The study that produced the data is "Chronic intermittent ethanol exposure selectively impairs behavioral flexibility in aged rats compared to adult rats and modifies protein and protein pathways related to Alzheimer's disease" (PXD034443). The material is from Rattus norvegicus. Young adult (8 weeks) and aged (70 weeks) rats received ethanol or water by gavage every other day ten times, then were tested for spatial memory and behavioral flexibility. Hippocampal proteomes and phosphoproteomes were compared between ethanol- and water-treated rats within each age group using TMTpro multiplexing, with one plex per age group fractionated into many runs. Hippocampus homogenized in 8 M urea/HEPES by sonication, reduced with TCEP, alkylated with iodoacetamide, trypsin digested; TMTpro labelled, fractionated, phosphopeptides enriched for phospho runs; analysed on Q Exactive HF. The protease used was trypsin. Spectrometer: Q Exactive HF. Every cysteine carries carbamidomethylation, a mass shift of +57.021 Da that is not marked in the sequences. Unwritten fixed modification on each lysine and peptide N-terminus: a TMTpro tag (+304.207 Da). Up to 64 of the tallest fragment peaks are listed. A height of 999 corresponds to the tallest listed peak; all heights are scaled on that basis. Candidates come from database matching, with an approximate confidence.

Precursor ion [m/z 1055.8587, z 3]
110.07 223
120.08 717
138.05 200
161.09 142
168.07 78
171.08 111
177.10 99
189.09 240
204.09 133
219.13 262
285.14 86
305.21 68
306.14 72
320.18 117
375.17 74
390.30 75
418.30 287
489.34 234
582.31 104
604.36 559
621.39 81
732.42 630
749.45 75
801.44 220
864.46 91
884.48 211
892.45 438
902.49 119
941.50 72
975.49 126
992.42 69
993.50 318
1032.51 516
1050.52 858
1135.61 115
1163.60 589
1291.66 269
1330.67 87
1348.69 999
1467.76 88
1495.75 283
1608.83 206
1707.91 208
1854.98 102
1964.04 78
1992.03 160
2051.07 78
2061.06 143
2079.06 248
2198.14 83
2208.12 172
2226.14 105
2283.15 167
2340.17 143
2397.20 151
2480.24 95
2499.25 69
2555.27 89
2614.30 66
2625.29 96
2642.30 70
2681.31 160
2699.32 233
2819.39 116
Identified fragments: 219.13 y2 +SL, 320.18 y3 +T, 418.30 b1 +L, 489.34 b2 +A, 604.36 b3 +D, 732.42 b4 +Q, 892.45 b5 +C, 993.50 b6 +T, 1050.52 b7 +G, 1163.60 b8 +L, 1291.66 b9 +Q, 1348.69 b10 +G, 1495.75 b11 +F, 1608.83 b12 +L, 1707.91 b13 +V, 1854.98 b14 +F, 1992.03 b15 +H, 2079.06 b16 +S, 2226.14 b17 +F, 2283.15 b18 +G, 2340.17 b19 +G, 2397.20 b20 +G, 2555.27 b22 +TG, 2642.30 b23 +S, 2699.32 b24 +G, 975.49 b6-H2O, 1032.51 b7-H2O, 1330.67 b10-H2O, 2061.06 b16-H2O, 2208.12 b17-H2O, 2480.24 b21-H2O, 2625.29 b23-NH3, 2681.31 b24-H2O, 390.30 a1, 864.46 a5, 1135.61 a8, 1467.76 a11, 1964.04 a15, 2051.07 a16, 2198.14 a17, 2614.30 a23, 161.09 int TS-CO, 171.08 int TS-H2O, 189.09 int TS, 285.14 int FH, 306.14 int GFT, 110.07 imm(H), 120.08 imm(F), 305.21 tag ion
Best candidate: LADQCTGLQGFLVFHSFGGGTGSGFTSL (99%)
Modifications: only the fixed ones
Chemical formula: C136[13C]7H214N34[15N]2O43S
Cleavages seen: 25 of 27
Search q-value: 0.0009
Measured neutral mass: 3164.554 Da
Cleavage: one end was not made by the enzyme